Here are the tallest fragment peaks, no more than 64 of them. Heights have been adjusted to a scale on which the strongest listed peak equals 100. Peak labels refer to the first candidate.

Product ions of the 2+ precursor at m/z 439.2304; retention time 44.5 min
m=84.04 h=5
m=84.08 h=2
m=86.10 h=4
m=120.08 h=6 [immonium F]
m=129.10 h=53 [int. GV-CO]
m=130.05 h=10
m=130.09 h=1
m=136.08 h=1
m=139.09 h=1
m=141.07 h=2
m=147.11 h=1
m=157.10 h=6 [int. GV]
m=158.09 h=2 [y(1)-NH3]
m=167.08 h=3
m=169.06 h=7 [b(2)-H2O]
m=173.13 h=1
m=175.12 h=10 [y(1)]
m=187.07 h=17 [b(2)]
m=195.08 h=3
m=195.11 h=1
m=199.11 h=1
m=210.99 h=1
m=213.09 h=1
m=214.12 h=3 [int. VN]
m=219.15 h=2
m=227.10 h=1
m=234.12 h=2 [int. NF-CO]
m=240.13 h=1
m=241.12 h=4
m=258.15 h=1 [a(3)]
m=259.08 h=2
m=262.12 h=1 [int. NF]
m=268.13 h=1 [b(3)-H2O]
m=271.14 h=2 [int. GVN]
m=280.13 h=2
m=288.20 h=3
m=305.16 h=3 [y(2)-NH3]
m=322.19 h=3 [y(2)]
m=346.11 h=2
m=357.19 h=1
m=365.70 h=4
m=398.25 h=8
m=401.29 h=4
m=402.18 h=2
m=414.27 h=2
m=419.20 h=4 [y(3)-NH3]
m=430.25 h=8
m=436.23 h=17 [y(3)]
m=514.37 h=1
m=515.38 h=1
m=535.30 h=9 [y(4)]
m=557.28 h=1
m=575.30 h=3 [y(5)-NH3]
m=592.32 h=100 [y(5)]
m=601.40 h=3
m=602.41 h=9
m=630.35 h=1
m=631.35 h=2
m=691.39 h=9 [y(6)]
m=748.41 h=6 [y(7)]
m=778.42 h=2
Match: Q(deam)GVGVNFR
Probability: 99%
Also possible: -
Modifications: deamidation on Q1
Formula: C38H60N12O12
Calculated monoisotopic mass: 876.4454 Da
Intensity explained: 71%
Protein match: Photosystem I reaction center subunit II, chloroplastic (KIW84_046436, A0A9D4XR09)
Protein positions: 178-185
Species: Pisum sativum
Measured neutral mass: 876.446 Da
Order not fixed by the main ion series: none

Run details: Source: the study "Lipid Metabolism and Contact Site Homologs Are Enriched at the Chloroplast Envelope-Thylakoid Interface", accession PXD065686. Taxonomy: Lathyrus oleraceus. Recorded for this sample: material: chloroplast membrane fraction; extract: sucrose gradient membrane fraction, in-gel tryptic digest. Digestion: trypsin. Tandem mass spectra were obtained on Orbitrap Eclipse.